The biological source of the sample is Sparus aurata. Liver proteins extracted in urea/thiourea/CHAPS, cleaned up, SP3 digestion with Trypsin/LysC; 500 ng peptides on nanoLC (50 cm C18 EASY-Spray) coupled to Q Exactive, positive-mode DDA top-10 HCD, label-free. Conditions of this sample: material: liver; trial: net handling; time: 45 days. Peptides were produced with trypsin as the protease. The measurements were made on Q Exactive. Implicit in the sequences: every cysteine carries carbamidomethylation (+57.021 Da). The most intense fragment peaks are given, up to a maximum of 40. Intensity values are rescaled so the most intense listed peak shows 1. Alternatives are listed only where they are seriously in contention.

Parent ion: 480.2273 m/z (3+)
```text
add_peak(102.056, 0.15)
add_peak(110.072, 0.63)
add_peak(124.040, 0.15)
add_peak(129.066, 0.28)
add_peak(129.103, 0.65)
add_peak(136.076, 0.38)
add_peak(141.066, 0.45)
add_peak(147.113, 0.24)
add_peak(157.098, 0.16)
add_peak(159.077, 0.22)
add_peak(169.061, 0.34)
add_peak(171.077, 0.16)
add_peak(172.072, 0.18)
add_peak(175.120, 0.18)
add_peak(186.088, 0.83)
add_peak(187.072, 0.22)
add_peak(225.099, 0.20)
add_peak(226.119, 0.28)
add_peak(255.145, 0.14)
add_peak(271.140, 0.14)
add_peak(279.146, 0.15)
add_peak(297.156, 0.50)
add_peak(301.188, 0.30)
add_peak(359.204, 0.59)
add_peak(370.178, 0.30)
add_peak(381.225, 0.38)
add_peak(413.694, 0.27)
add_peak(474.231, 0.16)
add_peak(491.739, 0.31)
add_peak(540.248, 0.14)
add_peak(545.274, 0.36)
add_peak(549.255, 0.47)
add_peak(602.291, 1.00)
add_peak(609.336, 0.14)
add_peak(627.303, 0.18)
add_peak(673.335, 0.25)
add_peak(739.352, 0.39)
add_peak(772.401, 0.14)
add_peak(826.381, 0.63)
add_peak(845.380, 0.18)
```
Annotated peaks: 175.120 = y1 +R, 359.204 = y3 +SP, 474.231 = y4 +D, 545.274 = y5 +A, 602.291 = y6 +G, 739.352 = y7 +H, 370.178 = y7^2+, 826.381 = y8 +S, 413.694 = y8^2+, 491.739 = y10^2+ +GV, 549.255 = y11^2+ +N(deam), 627.303 = y13^2+ +GV, 186.088 = b2 +AN, 255.145 = y2-NH3, 540.248 = y11-H2O^2+, 169.061 = b2-NH3, 225.099 = b3-H2O, 129.066 = int(GA), 129.103 = int(GV-CO), 157.098 = int(GV), 159.077 = int(AD-CO), 172.072 = int(NG), 187.072 = int(AD), 271.140 = int(NGV), 110.072 = Imm-H
Peptide call: ANGVN(deam)GVSHGADSPR
Estimated confidence: secure
Modified residues: deamidation on N5
Precursor error: +0.3 ppm
Intensity explained: 70%
Organism: Sparus aurata
Measured neutral mass: 1437.660 Da